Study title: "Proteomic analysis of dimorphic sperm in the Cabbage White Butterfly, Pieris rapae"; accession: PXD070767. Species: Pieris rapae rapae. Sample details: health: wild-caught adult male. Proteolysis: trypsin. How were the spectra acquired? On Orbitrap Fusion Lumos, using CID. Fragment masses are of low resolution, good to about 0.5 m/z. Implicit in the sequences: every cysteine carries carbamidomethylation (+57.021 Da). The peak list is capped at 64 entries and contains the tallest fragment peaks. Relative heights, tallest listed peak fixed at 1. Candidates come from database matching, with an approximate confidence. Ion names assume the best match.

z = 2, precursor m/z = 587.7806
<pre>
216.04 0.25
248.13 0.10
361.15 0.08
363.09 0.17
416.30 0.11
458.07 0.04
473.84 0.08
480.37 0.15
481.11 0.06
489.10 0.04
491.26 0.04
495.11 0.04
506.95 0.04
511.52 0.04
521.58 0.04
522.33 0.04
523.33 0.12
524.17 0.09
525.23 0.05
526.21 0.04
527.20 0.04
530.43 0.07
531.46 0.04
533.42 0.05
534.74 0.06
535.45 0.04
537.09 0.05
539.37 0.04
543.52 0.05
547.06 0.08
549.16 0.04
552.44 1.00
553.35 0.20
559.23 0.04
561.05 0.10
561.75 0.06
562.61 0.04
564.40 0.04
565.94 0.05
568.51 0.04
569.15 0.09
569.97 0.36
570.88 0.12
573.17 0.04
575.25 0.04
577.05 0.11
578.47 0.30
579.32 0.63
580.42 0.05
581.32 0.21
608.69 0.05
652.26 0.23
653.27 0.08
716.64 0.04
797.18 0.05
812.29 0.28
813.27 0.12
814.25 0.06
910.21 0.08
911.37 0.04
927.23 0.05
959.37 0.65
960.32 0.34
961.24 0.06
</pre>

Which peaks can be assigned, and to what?
216.04,b2
248.13,y2
361.15,y3
363.09,b3
480.37,y8^2+
495.11,a4
577.05,b5-NH3
581.32,y5
652.26,y6
653.27,y6 isotope
797.18,b7-NH3
812.29,y7
813.27,y7 isotope
814.25,b7
910.21,b8-NH3
911.37,b8-NH3 isotope
927.23,b8
959.37,y8
960.32,y8 isotope

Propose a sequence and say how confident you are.
TNFCAGYITK
Confidence: 0.99